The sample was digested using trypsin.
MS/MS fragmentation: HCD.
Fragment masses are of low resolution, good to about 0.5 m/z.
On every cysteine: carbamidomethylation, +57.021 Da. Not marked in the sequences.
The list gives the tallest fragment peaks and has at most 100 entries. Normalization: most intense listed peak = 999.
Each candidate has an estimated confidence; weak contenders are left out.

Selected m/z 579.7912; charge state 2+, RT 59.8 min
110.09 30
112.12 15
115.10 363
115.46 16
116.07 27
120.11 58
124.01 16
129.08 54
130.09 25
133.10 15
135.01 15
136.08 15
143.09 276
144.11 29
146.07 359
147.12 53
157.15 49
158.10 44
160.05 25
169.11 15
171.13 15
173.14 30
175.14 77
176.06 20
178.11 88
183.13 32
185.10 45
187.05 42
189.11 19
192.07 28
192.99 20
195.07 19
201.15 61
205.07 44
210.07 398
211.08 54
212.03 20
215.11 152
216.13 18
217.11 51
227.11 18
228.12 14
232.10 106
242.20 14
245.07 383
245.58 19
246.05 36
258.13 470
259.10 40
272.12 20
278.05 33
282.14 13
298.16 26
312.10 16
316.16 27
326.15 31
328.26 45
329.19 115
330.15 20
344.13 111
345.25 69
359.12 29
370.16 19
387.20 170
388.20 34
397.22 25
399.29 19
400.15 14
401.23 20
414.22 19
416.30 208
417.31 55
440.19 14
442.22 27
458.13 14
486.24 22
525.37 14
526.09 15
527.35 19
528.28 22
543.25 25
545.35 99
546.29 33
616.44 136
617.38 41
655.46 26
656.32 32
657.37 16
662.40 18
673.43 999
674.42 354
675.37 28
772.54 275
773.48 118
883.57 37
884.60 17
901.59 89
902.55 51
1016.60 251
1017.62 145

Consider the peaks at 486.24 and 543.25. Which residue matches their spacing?
Difference 57.01, in line with glycine (G) (residue mass 57.02).

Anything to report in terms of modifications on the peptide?
The answer is no.

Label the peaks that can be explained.
* 175.14 = y1 +R
* 232.10 = y2 +G
* 345.25 = y3 +L
* 416.30 = y4 +A
* 545.35 = y5 +E
* 616.44 = y6 +A
* 673.43 = y7 +G
* 772.54 = y8 +V
* 901.59 = y9 +E
* 187.05 = b2 +GE
* 258.13 = b3 +A
* 387.20 = b4 +E
* 486.24 = b5 +V
* 543.25 = b6 +G
* 157.15 = y1-H2O
* 215.11 = y2-NH3
* 528.28 = y5-NH3
* 655.46 = y7-H2O
* 883.57 = y9-H2O
* 359.12 = a4
* 388.20 = b4 M+1
* 417.31 = y4 M+1
* 546.29 = y5 M+1
* 617.38 = y6 M+1
* 674.42 = y7 M+1
* 773.48 = y8 M+1
* 884.60 = y9-H2O M+1
* 902.55 = y9 M+1

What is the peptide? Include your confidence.
1. GEAEVGAEALGR, near certain

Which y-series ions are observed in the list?
y1, y2, y3, y4, y5, y6, y7, y8 and y9.